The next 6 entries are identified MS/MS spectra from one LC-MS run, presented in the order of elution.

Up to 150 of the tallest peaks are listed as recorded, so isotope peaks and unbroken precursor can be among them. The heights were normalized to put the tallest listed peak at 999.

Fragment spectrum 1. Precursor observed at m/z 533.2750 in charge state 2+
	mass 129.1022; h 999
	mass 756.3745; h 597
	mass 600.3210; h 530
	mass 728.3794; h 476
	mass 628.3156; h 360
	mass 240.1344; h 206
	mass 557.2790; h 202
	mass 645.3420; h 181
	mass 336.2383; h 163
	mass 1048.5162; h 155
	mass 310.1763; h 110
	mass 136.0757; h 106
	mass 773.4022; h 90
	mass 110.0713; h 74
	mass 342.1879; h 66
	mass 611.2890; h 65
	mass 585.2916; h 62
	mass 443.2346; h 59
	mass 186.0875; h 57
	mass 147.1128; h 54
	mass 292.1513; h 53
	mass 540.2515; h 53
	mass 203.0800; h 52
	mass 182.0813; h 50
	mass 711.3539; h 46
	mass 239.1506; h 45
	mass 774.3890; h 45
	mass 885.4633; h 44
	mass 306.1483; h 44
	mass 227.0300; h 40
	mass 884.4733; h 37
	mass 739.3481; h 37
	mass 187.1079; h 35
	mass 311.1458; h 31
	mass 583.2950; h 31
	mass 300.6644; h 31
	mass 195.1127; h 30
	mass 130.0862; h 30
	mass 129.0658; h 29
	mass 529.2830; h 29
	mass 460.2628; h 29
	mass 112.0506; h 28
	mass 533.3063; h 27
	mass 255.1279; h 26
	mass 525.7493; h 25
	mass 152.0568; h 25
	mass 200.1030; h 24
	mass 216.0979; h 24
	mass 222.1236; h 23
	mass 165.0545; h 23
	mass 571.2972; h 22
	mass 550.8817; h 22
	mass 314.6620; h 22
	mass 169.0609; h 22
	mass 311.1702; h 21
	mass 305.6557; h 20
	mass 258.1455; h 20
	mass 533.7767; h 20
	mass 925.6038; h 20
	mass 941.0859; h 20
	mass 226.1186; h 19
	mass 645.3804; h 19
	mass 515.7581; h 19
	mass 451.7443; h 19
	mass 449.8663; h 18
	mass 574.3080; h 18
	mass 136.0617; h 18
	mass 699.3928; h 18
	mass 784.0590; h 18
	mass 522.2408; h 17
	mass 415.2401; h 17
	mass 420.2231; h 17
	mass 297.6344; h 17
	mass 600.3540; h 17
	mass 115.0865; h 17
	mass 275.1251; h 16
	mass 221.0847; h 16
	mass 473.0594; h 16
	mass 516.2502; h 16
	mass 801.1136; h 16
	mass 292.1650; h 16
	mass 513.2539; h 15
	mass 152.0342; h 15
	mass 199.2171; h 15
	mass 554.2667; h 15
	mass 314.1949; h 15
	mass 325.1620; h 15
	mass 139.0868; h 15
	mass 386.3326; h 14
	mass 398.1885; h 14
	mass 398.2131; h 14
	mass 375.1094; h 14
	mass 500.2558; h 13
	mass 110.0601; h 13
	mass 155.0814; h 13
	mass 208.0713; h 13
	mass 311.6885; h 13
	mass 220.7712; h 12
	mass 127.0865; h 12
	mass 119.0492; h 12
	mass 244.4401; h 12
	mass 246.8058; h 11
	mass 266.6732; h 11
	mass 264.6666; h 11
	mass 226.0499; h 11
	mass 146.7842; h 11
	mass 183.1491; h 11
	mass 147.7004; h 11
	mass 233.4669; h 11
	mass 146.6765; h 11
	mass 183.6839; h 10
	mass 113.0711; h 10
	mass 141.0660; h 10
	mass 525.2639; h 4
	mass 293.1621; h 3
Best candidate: GQRTNAQKY
Probability correct: 99%
Other possibilities: none
Mods: none; Elemental formula: C44H72N16O15; Observed mass: 1064.535 Da
Fragment matches:
182.0813: y1
310.1763: y2
186.0875: b2
342.1879: b3
443.2346: b4
222.1236: b4++
557.2790: b5
628.3156: b6
314.6620: b6++
756.3745: b7
884.4733: b8
292.1650: y2-H2O
420.2231: y3-H2O
169.0609: b2-NH3
325.1620: b3-NH3
540.2515: b5-NH3
611.2890: b6-NH3
305.6557: b6-H2O++
306.1483: b6-NH3++
739.3481: b7-NH3
314.1949: a3
415.2401: a4
529.2830: a5
600.3210: a6
728.3794: a7
500.2558: int(QRTN)
136.0757: Imm-Y

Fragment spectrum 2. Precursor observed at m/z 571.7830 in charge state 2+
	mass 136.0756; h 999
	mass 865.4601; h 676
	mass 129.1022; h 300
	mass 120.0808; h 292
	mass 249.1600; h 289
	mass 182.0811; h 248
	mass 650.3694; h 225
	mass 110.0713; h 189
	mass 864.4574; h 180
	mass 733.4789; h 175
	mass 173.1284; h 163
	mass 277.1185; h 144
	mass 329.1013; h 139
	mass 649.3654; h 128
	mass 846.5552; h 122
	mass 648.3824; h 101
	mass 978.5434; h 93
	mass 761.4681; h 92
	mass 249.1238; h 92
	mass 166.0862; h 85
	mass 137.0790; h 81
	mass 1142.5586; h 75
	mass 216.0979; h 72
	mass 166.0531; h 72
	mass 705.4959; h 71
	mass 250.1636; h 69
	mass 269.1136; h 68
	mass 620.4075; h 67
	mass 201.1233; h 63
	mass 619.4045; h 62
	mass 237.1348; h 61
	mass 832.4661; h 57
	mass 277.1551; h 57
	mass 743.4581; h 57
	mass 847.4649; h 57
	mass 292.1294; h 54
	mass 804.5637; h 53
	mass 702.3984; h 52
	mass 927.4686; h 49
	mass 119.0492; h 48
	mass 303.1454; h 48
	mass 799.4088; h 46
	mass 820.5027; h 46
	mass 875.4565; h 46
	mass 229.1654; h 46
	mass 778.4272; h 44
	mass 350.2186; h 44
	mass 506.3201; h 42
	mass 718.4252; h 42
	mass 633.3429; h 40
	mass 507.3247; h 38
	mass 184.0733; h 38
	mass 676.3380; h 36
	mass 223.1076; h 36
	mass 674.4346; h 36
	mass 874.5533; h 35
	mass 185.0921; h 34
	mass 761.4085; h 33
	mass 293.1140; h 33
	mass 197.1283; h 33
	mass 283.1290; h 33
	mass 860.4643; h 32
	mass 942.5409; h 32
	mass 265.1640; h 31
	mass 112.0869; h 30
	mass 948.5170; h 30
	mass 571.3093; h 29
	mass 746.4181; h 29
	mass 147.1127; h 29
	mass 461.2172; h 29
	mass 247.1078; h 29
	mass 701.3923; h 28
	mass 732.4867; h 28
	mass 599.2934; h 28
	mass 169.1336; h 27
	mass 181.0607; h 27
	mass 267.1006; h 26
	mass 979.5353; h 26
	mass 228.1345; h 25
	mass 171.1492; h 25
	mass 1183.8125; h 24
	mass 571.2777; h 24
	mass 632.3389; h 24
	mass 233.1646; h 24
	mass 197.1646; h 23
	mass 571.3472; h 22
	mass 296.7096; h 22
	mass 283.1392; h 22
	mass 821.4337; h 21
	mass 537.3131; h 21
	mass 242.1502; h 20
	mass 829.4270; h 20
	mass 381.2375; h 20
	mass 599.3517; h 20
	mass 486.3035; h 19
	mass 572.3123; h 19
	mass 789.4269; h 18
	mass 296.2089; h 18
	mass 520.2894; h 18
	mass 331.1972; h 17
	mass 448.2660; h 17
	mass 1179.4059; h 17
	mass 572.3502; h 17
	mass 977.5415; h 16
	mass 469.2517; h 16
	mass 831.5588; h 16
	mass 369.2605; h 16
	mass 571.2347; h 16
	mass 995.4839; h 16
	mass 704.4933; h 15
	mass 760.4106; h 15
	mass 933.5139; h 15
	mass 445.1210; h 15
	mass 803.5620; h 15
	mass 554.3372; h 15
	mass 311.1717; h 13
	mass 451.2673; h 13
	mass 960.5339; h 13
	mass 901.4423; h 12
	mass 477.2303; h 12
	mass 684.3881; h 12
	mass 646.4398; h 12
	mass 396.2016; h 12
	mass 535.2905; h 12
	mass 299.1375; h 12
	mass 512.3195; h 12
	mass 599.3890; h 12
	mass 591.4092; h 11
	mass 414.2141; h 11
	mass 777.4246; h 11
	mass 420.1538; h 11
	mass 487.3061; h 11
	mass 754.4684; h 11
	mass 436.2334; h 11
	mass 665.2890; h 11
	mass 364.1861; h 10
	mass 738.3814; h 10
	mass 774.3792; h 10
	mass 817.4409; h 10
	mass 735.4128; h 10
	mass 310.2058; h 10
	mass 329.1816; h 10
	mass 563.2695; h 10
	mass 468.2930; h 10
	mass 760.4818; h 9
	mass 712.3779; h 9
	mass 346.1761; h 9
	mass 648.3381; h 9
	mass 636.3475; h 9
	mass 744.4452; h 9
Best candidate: SQQSIFNRY
Probability correct: 90%
Other possibilities: none
Mods: none; Elemental formula: C50H75N15O16; Observed mass: 1141.551 Da
Fragment matches:
182.0811: y1
599.2934: y4
712.3779: y5
799.4088: y6
927.4686: y7
216.0979: b2
563.2695: precursor-NH3++
1142.5586: precursor
311.1717: int(QSI-H2O)
329.1816: int(QSI)
112.0869: Imm-R-NH3
120.0808: Imm-F
136.0756: Imm-Y
137.0790: Imm-Y isotope
Probable second peptide in the scan: SLYRKIISY, charge 2, m/z 571.83; its peaks: b2 201.1233, y2 269.1136, b3 364.1861, b4 520.2894, b5 648.3824, b6 761.4681, b7 874.5533, y7 942.5409

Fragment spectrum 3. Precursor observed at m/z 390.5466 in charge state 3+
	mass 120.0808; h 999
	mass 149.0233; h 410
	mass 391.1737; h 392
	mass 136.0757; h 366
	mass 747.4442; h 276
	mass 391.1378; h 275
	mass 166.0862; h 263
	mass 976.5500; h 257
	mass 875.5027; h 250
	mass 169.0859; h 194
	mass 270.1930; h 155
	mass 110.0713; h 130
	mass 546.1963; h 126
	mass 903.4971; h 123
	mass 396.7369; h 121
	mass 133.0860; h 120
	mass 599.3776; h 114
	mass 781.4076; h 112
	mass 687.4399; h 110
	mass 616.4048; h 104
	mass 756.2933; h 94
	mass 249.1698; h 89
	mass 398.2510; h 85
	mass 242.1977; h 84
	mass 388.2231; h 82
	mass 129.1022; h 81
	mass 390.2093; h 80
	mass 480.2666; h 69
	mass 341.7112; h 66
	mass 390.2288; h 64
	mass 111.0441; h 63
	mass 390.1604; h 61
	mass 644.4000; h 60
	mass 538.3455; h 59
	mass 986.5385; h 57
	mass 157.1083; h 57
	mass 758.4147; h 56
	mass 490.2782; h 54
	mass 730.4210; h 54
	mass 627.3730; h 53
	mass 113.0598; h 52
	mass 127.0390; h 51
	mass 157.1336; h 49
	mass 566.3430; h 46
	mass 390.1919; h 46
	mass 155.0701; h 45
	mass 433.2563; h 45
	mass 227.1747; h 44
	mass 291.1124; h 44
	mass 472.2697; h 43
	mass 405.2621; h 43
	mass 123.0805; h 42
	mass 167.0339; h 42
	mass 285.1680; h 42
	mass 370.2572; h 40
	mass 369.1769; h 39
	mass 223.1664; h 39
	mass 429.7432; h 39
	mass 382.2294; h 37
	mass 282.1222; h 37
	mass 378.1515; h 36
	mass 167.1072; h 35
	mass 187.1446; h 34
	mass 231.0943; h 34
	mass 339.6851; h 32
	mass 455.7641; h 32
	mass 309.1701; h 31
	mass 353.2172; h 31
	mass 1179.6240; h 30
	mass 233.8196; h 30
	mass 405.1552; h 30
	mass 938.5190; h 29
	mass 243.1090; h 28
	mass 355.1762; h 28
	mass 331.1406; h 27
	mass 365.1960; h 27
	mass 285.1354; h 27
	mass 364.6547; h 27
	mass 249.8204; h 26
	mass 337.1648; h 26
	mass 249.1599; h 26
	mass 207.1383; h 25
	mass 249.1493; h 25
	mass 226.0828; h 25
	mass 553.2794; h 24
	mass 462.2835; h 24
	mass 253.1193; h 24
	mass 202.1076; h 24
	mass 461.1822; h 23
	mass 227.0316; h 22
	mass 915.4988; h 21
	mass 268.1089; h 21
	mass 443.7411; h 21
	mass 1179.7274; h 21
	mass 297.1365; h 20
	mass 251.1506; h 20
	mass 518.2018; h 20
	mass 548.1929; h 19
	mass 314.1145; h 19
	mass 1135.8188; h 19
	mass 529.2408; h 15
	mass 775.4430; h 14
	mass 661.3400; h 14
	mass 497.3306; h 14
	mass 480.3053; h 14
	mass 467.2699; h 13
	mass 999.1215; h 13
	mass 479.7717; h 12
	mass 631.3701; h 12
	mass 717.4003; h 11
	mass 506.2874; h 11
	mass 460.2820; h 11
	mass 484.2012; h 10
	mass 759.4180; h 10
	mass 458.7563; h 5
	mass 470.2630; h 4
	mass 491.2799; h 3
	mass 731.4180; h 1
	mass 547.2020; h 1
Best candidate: ALRRFMQTF
Probability correct: 99%
Other possibilities: none
Mods: none; Elemental formula: C53H84N16O12S; Observed mass: 1168.618 Da
Fragment matches:
166.0862: y1
497.3306: b4
249.1698: b4++
644.4000: b5
775.4430: b6
388.2231: b6++
903.4971: b7
480.3053: b4-NH3
627.3730: b5-NH3
758.4147: b6-NH3
443.7411: b7-NH3++
986.5385: b8-H2O
157.1336: a2
616.4048: a5
747.4442: a6
875.5027: a7
120.0808: Imm-F
759.4180: b6-NH3 isotope

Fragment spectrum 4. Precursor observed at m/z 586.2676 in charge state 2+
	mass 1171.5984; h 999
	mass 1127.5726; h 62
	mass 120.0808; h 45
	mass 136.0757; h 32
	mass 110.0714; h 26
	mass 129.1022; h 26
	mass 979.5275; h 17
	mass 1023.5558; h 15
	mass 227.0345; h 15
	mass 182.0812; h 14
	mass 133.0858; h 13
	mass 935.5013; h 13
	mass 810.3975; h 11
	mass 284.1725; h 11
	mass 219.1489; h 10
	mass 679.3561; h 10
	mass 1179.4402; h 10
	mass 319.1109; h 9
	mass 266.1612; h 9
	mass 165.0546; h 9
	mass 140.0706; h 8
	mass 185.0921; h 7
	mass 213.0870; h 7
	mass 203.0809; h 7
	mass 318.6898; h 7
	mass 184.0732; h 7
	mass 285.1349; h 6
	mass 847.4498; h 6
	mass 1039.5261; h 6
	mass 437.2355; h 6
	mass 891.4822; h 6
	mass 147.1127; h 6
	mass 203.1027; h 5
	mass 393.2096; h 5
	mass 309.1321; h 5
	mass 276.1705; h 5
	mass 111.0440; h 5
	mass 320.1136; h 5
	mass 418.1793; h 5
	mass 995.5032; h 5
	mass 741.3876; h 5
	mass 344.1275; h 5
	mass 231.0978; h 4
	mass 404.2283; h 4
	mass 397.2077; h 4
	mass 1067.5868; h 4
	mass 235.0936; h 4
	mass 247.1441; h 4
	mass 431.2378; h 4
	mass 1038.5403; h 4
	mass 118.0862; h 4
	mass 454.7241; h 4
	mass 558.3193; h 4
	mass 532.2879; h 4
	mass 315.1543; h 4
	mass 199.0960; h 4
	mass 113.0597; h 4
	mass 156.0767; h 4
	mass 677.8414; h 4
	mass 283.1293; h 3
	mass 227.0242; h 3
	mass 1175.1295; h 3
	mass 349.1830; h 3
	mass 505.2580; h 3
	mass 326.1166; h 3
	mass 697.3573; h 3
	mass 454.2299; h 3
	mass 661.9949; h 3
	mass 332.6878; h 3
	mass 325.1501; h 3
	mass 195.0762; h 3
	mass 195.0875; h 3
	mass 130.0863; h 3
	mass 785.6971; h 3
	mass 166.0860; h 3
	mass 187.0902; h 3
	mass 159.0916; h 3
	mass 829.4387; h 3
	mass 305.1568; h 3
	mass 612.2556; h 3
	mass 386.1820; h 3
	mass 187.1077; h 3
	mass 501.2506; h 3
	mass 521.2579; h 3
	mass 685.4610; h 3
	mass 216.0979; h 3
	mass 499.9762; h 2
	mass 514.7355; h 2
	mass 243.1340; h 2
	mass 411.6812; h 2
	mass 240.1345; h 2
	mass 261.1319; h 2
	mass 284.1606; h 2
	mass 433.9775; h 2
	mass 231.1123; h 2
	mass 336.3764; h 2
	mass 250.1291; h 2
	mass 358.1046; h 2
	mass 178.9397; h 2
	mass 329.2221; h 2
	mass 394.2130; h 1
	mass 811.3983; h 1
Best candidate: ETMMFTFHK
Probability correct: 90%
Other possibilities: none
Mods: none; Elemental formula: C53H78N12O14S2; Observed mass: 1170.521 Da
Fragment matches:
147.1127: y1
284.1725: y2
431.2378: y3
532.2879: y4
679.3561: y5
810.3975: y6
231.0978: b2
129.1022: y1-H2O
130.0863: y1-NH3
266.1612: y2-H2O
213.0870: b2-H2O
344.1275: b3-H2O
203.1027: a2
110.0714: Imm-H
120.0808: Imm-F
811.3983: y6 isotope

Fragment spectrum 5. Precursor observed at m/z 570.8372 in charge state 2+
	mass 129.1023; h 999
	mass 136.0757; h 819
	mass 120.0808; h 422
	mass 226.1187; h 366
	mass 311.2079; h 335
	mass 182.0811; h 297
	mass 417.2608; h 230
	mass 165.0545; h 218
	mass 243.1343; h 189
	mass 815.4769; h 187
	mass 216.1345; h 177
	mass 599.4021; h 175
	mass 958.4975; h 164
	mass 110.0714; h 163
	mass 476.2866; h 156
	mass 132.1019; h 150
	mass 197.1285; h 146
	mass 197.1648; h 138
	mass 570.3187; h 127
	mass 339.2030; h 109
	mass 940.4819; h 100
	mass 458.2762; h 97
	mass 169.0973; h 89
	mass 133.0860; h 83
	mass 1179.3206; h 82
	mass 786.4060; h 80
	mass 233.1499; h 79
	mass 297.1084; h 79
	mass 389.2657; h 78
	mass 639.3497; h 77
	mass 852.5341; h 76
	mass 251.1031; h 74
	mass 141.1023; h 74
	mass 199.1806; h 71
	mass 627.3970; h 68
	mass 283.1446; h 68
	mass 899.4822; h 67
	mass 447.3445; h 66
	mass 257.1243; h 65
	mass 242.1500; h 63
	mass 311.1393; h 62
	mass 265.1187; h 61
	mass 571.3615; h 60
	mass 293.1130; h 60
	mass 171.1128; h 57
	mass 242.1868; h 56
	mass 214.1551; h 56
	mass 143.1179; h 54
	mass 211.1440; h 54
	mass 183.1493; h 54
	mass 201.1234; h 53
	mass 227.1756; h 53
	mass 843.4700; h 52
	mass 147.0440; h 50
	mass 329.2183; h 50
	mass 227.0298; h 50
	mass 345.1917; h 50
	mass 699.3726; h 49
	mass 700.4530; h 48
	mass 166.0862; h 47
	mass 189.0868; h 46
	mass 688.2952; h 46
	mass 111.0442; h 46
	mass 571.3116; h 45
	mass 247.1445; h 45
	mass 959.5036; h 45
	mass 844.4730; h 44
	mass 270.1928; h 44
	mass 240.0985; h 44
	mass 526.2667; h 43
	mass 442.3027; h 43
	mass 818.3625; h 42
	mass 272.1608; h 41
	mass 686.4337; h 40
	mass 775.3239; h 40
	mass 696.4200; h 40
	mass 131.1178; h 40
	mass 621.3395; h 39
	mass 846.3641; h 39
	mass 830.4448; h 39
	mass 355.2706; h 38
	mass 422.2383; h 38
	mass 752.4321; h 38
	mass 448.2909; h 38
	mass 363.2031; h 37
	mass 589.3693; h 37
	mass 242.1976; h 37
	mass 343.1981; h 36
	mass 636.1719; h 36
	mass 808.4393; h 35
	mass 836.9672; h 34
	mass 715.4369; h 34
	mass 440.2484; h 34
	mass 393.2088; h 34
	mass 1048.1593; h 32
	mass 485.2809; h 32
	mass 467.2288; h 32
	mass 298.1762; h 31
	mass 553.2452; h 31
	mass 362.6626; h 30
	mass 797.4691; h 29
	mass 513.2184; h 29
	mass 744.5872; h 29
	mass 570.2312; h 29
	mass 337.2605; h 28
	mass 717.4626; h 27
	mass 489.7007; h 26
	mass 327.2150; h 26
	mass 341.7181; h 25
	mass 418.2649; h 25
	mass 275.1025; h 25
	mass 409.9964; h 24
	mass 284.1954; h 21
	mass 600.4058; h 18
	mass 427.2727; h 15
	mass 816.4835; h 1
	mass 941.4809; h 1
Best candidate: KLLSKFYEL
Probability correct: 99%
Other possibilities: none
Mods: none; Elemental formula: C56H89N11O14; Observed mass: 1139.660 Da
Fragment matches:
132.1019: y1
699.3726: y5
786.4060: y6
899.4822: y7
242.1868: b2
355.2706: b3
442.3027: b4
717.4626: b6
243.1343: y2-H2O
337.2605: b3-H2O
311.2079: int(LSK-H2O)
329.2183: int(LSK)
345.1917: int(SKF-H2O)
363.2031: int(SKF)
476.2866: int(LSKF)
526.2667: int(SKFY)
120.0808: Imm-F
136.0757: Imm-Y

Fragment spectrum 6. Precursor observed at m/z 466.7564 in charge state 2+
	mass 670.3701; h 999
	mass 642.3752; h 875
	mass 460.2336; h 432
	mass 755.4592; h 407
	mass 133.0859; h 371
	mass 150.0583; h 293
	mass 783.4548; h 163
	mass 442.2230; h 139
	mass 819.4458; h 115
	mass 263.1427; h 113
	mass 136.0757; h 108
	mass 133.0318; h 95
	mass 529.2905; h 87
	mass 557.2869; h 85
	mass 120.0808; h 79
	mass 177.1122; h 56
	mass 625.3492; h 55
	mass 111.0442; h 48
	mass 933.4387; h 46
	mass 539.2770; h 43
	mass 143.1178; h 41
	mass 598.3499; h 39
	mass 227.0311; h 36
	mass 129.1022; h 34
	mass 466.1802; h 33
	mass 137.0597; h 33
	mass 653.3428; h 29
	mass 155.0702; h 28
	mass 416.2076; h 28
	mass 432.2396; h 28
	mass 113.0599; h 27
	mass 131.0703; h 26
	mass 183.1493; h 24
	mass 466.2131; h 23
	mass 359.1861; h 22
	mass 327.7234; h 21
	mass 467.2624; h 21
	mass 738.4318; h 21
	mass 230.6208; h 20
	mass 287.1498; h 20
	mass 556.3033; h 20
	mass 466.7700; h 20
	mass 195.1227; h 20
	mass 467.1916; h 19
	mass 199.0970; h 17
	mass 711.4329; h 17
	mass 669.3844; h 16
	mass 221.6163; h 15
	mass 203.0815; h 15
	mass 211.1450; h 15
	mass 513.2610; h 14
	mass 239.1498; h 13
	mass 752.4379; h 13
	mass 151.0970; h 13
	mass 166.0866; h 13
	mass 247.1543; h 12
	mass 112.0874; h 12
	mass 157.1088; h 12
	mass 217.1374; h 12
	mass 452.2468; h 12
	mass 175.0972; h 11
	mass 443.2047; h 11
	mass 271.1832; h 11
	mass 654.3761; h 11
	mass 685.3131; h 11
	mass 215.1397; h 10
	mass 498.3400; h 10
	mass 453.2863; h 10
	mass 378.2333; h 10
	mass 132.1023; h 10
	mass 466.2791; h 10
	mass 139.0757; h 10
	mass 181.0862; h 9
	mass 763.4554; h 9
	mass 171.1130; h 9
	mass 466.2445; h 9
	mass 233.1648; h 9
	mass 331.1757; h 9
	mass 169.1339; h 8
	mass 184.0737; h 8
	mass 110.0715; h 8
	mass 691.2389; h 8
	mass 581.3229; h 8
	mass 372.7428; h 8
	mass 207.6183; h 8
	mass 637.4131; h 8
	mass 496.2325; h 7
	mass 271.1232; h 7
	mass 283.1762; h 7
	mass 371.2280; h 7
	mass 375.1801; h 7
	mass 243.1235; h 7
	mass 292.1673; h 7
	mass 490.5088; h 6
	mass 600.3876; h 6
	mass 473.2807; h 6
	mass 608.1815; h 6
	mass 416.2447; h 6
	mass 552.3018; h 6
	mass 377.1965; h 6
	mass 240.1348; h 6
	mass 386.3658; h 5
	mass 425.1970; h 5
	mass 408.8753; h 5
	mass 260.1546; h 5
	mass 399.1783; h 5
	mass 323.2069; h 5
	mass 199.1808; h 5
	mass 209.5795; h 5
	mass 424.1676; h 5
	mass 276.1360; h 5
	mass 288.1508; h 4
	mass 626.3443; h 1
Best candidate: RMATPLLM
Probability correct: 99%
Other possibilities: none
Mods: none; Elemental formula: C40H73N11O10S2; Observed mass: 931.498 Da
Fragment matches:
150.0583: y1
263.1427: y2
473.2807: y4
359.1861: b3
460.2336: b4
230.6208: b4++
557.2869: b5
670.3701: b6
783.4548: b7
271.1232: b2-NH3
442.2230: b4-H2O
443.2047: b4-NH3
221.6163: b4-H2O++
539.2770: b5-H2O
653.3428: b6-NH3
260.1546: a2
432.2396: a4
529.2905: a5
642.3752: a6
755.4592: a7
183.1493: int(PL-CO)
211.1450: int(PL)
112.0874: Imm-R-NH3

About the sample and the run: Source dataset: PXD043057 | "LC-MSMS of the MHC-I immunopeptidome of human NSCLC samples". Sample organism: Homo sapiens. Recorded for this sample: material: lung tumor tissue; clinical group: non-small cell lung carcinoma; extract: MHC class I immunoprecipitation (W6/32), eluted peptides. Protease: none. Instrument = orbitrap.